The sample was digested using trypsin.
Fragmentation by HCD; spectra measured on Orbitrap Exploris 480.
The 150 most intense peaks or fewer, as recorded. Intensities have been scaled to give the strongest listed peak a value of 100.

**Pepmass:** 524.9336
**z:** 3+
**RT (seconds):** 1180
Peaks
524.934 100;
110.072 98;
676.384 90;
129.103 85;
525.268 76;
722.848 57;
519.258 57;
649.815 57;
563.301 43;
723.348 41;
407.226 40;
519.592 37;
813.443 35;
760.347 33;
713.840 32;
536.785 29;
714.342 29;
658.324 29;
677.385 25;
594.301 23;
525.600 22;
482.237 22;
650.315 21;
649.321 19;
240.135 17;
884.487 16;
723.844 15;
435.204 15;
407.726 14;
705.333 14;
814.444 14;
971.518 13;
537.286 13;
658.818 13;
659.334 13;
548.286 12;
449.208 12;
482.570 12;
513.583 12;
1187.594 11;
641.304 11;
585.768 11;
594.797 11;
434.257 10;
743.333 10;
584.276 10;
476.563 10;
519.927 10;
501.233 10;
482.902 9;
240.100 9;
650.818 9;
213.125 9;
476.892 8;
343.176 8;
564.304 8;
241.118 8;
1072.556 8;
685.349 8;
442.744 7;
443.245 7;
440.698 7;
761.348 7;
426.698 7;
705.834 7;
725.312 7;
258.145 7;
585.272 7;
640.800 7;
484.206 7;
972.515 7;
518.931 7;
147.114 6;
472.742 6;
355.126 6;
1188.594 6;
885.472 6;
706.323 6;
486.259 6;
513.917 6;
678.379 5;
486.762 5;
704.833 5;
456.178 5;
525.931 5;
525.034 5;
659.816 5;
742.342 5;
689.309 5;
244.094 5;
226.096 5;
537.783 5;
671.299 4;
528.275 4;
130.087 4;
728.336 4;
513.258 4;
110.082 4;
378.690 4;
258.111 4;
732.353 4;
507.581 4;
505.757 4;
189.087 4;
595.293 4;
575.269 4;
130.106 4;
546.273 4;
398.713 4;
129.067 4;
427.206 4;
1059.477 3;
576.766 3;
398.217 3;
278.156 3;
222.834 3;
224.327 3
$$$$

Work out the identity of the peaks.
y1 +K: 147.11
y2 +M: 278.16
y3 +R: 434.26
y4 +E: 563.30
y5 +L: 676.38
y6 +H: 813.44
y6^2: 407.23
y7 +A: 884.49
y7^2: 442.74
y8 +S: 971.52
y8^2: 486.26
y9 +T: 1072.56
y9^2: 536.79
y10 +D: 1187.59
y10^2: 594.30
y11^2 +Q: 658.32
y12^2 +E: 722.85
y12^3: 482.24
b2 +KE: 258.15
b4 +QD: 501.23
b6 +TS: 689.31
b7 +A: 760.35
b8^2 +H: 449.21
b9^2 +L: 505.76
b12^2 +ERM: 713.84
y1-H2O: 129.10
y1-NH3: 130.09
y4-NH3: 546.27
y6-H2O^2: 398.22
y6-NH3^2: 398.71
y9-NH3^2: 528.28
y11-H2O^2: 649.32
y11-NH3^2: 649.82
b2-H2O: 240.14
b2-NH3: 241.12
b4-NH3: 484.21
b5-H2O: 584.28
b6-H2O: 671.30
b7-H2O: 742.34
b7-NH3: 743.33
b8-NH3^2: 440.70
b12-H2O^2: 704.83
b12-NH3^2: 705.33
a7: 732.35
p-H2O^3: 518.93
p-NH3^3: 519.26
p^3: 524.93
internal-TS: 189.09
internal-EQ-H2O: 240.10
internal-QD: 244.09
internal-EQ: 258.11
immonium H: 110.07
y1-H2O 13C: 130.11
y6^2 13C: 407.73
y7^2 13C: 443.25
y12^3 13C: 482.57
y12^3 13C2: 482.90
y8^2 13C: 486.76
p-NH3^3 13C: 519.59
p-NH3^3 13C2: 519.93
p^3 13C: 525.27
p^3 13C2: 525.60
p^3 13C3: 525.93
y9^2 13C: 537.29
y9^2 13C2: 537.78
y4 13C: 564.30
y10^2 13C: 594.80
y11-NH3^2 13C: 650.32
y11-NH3^2 13C2: 650.82
y5 13C: 677.39
b12-NH3^2 13C: 705.83
b12^2 13C: 714.34
y12^2 13C: 723.35
y12^2 13C2: 723.84
b7 13C: 761.35
y6 13C: 814.44
y8 13C: 972.52
y10 13C: 1188.59

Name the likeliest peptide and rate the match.
1. KEQDTSAHLERMK: confident, 99%